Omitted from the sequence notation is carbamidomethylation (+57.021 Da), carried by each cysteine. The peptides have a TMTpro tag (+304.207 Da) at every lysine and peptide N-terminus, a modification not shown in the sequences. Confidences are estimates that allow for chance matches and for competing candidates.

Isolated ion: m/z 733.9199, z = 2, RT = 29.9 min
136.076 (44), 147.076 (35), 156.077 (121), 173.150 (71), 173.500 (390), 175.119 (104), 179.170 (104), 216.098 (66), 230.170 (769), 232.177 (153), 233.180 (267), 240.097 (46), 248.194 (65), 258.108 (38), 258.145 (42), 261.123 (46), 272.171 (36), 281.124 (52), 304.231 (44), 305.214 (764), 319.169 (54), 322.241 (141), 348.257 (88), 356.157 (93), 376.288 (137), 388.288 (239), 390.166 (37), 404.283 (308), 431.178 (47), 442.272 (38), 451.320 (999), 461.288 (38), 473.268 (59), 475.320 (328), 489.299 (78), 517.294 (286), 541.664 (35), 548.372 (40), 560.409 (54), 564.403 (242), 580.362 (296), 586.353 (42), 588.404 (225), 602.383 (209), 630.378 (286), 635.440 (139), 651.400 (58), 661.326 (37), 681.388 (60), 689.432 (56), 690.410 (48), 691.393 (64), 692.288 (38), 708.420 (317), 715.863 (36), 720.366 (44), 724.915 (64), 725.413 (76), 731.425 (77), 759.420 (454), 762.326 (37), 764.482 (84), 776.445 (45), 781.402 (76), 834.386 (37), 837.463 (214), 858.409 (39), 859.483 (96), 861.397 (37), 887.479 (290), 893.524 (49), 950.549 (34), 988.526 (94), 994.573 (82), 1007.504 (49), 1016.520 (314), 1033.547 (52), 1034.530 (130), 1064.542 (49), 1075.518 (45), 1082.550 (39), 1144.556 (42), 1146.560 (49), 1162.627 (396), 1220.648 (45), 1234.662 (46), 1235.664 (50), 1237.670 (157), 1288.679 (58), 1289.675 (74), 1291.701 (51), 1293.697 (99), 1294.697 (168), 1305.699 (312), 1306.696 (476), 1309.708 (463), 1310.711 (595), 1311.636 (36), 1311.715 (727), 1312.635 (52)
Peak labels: y1 at 451.320 | y2 at 580.362 | y3 at 708.420 | y4 at 837.463 | b1 at 404.283 | b3 at 630.378 | b4 at 759.420 | b5 at 887.479 | b6 at 1016.520 | y3-H2O at 690.410 | y3-NH3 at 691.393 | a1 at 376.288 | a3 at 602.383 | a4 at 731.425 | a5 at 859.483 | a6 at 988.526 | prec-H2O 2+ at 724.915 | prec-NH3 2+ at 725.413 | cleaved tag at 305.214
Candidate sequences:
- VEPEQEK, probability 65%
- PDLEEQK, probability 20%
Different peptides fit this precursor.
Observed mass: 1465.825 Da

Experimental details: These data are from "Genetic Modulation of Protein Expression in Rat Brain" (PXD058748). Derived from Rattus norvegicus. Experimental condition: material: whole brain. The protease here was trypsin. Instrument: Orbitrap Fusion, HCD.